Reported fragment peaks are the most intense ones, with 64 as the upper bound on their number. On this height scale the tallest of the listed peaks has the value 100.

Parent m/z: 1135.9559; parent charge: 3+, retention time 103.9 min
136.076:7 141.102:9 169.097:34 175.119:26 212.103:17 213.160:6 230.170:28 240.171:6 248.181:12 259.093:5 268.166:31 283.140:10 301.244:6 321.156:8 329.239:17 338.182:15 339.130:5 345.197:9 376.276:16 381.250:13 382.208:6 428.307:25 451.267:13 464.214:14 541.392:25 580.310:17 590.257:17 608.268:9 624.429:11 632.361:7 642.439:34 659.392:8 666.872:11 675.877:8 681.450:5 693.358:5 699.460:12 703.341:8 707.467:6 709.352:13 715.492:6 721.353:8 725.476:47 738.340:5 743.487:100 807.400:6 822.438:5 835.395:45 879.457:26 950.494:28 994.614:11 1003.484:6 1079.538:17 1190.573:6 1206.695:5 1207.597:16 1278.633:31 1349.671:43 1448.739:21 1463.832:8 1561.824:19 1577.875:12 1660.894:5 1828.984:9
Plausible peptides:
  (tmt)-VVITTPPGPDGSLNPAVLVAAQEAGIEEIYR (almost certain)
Modified residues: a TMT 6/10/11-plex tag on the N-terminus
Matched intensity: 79%
Bond coverage: 24 of 30
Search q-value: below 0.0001
From protein: Histidinol dehydrogenase (hisD, Q5MZ26)
Residues: 157-187
Measured neutral mass: 3404.846 Da
Labelled peaks: 136.076: Y immonium | 141.102: int(PA-CO) | 169.097: int(PA) | 175.119: y1 | 212.103: int(NP) | 213.160: int(VI) | 230.170: cleaved tag | 259.093: int(EE) | 268.166: int(PAV) | 283.140: int(NPA) | 301.244: a1 | 321.156: y2-NH3 | 329.239: b1 | 338.182: y2 | 381.250: int(PAVL) | 382.208: int(NPAV) | 428.307: b2 | 451.267: y3 | 464.214: int(PPGPD) | 541.392: b3 | 580.310: y4 | 624.429: b4-H2O | 642.439: b4 | 709.352: y5 | 715.492: a5 | 725.476: b5-H2O | 743.487: b5 | 822.438: y6 | 879.457: y7 | 950.494: y8 | 994.614: b8 | 1079.538: y9 | 1190.573: y10-NH3 | 1206.695: b10 | 1207.597: y10 | 1278.633: y11 | 1349.671: y12 | 1448.739: y13 | 1463.832: b13 | 1561.824: y14 | 1577.875: b14 | 1660.894: y15 | 1828.984: y17

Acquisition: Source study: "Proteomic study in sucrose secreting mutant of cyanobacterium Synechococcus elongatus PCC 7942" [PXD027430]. Sample organism: Synechococcus elongatus PCC 7942 = FACHB-805. Proteomic analysis of a Synechococcus elongatus PCC 7942 strain engineered for inducible sucrose secretion, to see how sucrose export changes the proteome. Samples were TMT-labelled and pooled, so the single run holds several conditions mixed together. Recorded for this sample: strain: PCC 7942. Protease for the digest: trypsin. Data were collected on Q Exactive HF.